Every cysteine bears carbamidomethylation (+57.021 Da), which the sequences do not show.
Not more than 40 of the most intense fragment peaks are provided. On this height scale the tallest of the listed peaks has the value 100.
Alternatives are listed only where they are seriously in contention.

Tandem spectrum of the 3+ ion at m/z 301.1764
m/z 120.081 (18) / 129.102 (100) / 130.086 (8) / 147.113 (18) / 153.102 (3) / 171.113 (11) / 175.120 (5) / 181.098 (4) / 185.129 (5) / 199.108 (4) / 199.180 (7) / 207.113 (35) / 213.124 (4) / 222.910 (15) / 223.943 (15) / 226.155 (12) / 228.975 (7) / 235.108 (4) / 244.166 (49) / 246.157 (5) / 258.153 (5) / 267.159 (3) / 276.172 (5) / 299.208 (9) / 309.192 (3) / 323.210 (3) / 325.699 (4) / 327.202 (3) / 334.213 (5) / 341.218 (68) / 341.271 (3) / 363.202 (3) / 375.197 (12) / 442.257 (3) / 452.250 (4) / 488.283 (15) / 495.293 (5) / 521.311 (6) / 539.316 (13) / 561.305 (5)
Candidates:
* SFKPTPPK: confident
Modifications: none
Formula: C43H68N10O11
Mass error: +0.5 ppm
Bond coverage: 5 of 7
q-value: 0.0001
Residues whose order the peaks leave open: S1-F2, P4-T5
Annotation: {"129.102": "y1-H2O", "341.218": "y3", "244.166": "y2", "207.113": "a2", "147.113": "y1", "120.081": "Imm-F", "539.316": "y5", "226.155": "y2-H2O", "171.113": "y3(2+)", "130.086": "y1-NH3", "521.311": "y5-H2O", "276.172": "internal FK", "561.305": "b5", "334.213": "y6(2+)", "199.108": "internal PT", "213.124": "y4-NH3(2+)", "235.108": "b2", "325.699": "y6-NH3(2+)", "181.098": "internal PT-H2O", "327.202": "internal KPT", "309.192": "internal KPT-H2O", "323.210": "y3-H2O", "363.202": "b3"}

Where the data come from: Conditions of this sample: organism: Metallosphaera javensis; material: whole cells; treatment: none (host monoculture). Proteolytic enzyme: trypsin. Instrument: Orbitrap Exploris 480; fragmentation: HCD.